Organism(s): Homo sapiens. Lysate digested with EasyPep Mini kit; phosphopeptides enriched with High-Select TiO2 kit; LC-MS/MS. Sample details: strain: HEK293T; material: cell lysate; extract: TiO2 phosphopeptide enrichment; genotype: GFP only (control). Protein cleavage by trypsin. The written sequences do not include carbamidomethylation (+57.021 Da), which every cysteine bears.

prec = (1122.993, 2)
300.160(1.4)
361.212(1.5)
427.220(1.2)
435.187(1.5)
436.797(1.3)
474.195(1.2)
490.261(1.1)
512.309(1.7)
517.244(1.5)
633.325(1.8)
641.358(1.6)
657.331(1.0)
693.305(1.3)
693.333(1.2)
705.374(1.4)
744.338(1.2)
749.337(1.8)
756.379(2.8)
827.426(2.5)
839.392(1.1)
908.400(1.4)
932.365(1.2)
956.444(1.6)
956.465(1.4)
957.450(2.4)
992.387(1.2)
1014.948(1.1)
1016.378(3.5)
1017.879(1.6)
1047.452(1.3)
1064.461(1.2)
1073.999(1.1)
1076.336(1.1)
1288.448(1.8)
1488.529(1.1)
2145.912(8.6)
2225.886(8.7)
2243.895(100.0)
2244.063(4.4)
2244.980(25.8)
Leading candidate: ADFTVVAGDEGSSTTGGSSEENK, probability 60%
Precursor neutral mass: 2243.971 Da
What each peak is:
* 2244.980 = p
* 633.325 = b6
* 435.187 = b4
* 908.400 = y9
* 693.305 = y6